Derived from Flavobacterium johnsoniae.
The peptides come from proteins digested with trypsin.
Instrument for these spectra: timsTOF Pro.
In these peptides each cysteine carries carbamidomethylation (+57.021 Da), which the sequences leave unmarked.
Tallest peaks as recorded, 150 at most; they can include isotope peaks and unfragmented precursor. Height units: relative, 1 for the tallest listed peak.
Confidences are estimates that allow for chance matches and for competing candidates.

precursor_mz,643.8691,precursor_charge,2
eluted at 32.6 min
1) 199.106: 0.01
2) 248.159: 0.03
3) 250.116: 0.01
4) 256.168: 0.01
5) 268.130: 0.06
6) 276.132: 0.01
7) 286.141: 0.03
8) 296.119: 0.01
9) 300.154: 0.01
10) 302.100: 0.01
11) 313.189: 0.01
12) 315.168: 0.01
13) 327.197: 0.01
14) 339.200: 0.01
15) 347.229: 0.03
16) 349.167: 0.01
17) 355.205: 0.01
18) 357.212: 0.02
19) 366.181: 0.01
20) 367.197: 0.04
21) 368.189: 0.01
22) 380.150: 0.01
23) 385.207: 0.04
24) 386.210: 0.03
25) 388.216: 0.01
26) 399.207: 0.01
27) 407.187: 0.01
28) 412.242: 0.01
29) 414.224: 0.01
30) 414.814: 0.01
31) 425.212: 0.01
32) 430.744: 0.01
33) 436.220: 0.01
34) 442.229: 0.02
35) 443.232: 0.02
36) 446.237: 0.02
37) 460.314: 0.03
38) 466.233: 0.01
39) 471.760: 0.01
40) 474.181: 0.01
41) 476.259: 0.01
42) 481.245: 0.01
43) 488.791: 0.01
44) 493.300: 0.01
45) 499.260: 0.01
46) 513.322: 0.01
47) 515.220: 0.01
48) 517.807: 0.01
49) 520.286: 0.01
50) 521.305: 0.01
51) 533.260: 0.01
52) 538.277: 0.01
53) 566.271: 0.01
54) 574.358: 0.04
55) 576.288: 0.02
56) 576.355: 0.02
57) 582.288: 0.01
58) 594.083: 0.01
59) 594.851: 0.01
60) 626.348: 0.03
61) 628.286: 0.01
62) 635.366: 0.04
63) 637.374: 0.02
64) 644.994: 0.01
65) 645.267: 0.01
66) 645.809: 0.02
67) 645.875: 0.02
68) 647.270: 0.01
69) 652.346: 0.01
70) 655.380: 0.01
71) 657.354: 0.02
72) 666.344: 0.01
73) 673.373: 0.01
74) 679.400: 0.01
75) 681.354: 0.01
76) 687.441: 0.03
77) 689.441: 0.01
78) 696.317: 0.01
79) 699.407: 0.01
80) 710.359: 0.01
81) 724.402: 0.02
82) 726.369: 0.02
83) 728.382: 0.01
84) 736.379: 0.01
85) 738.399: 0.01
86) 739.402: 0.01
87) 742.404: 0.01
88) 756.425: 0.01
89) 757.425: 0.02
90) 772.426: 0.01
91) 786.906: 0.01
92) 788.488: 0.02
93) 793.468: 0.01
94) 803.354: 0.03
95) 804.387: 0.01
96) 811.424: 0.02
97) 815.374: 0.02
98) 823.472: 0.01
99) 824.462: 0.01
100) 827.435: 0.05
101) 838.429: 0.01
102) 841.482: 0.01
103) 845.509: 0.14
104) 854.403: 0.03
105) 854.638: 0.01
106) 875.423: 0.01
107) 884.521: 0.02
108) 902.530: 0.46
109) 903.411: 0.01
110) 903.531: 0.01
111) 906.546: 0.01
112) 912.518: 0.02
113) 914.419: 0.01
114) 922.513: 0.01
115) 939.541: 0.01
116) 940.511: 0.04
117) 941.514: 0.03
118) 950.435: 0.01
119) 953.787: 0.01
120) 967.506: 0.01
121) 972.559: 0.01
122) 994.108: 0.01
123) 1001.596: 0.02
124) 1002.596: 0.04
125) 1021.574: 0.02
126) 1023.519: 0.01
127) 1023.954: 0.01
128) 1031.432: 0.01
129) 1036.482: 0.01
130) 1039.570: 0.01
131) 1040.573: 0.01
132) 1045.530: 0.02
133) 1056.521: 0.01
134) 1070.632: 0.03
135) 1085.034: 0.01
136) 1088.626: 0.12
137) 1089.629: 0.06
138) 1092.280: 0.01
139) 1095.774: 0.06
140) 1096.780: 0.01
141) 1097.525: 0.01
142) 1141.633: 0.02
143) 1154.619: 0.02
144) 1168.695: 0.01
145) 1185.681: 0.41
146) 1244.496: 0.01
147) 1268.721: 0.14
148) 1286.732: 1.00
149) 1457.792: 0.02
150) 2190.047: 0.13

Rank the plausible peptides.
TPSVGGTINIVTK (confidence 99%)

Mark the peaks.
- b(2)+, 199.106
- y(2)+, 248.159
- b(3)-H2O+, 268.130
- b(3)+, 286.141
- VGGT internal, 315.168
- y(3)+, 347.229
- a(4)+, 357.212
- b(4)-H2O+, 367.197
- b(4)+, 385.207
- b(5)+, 442.229
- y(4)+, 460.314
- b(6)-H2O+, 481.245
- b(6)+, 499.260
- y(5)+, 574.358
- b(7)-H2O+, 582.288
- prec-NH3++, 635.366
- y(6)+, 687.441
- y(7)+, 788.488
- b(9)+, 827.435
- y(8)+, 845.509
- y(9)-H2O+, 884.521
- y(9)+, 902.530
- y(9)+ isotope, 903.531
- a(10)+, 912.518
- b(10)-H2O+, 922.513
- b(10)+, 940.511
- b(10)+ isotope, 941.514
- y(10)+, 1001.596
- b(11)-H2O+, 1021.574
- b(11)+, 1039.570
- b(11)+ isotope, 1040.573
- y(11)-H2O+, 1070.632
- y(11)+, 1088.626
- y(11)+ isotope, 1089.629
- y(12)+, 1185.681
- prec+, 1286.732

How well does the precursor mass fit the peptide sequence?
Calc. m/z 643.8694, error -0.4 ppm.

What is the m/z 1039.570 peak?
The peak at m/z 1039.570 is the ion b(11)+, which here means the first 11 residues (TPSVGGTINIV), charge 1+.

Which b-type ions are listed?
b2, b3, b4, b5, b6, b9, b10 and b11.